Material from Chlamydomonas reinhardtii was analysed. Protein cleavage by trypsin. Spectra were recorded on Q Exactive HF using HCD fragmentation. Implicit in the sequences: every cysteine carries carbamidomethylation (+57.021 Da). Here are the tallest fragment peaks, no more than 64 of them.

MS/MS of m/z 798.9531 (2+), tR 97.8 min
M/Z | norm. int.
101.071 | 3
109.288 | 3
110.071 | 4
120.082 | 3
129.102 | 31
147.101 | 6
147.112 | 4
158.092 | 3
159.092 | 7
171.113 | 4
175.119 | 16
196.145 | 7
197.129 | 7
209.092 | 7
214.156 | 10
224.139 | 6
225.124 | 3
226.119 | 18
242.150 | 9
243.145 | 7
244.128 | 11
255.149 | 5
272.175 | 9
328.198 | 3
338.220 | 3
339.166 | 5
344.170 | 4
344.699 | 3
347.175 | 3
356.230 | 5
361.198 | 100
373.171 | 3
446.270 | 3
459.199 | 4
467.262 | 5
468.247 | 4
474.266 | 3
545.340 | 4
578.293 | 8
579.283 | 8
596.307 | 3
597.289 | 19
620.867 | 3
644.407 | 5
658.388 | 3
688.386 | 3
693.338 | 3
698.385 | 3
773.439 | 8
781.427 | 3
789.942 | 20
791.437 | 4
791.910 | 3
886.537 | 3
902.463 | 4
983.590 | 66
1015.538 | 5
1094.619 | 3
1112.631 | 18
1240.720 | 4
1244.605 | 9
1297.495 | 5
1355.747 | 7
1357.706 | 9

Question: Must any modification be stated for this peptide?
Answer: None.

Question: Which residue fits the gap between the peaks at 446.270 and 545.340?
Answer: The residue mass of valine (V) is 99.068, which matches the gap of 99.070.

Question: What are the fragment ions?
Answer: 101.071 = a1; 158.092 = y1-NH3; 171.113 = int AV; 175.119 = y1; 214.156 = a2; 224.139 = b2-H2O; 225.124 = b2-NH3; 242.150 = b2; 244.128 = int DK; 328.198 = y3-NH3; 339.166 = b3-H2O; 373.171 = int DKE; 446.270 = y4; 467.262 = b4-H2O; 468.247 = b4-NH3; 545.340 = y5; 596.307 = b5-H2O; 597.289 = b5-NH3; 620.867 = y11^2+; 644.407 = y6; 789.942 = parent-H2O^2+; 886.537 = y8; 983.590 = y9; 1094.619 = y10-H2O; 1112.631 = y10; 1240.720 = y11; 1355.747 = y12

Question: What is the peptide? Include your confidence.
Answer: QLDKEPLEVVTAVR (prob. 99%)

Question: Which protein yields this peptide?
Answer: Dynein axonemal heavy chain 7 (CHLRE_05g244250v5, A0A2K3DSC5), residues 1097 to 1110.

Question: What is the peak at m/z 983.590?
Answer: The signal at m/z 983.590 is annotated y9: the last 9 residues (PLEVVTAVR), charge 1+.

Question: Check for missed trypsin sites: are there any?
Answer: 1, C-terminal to K4.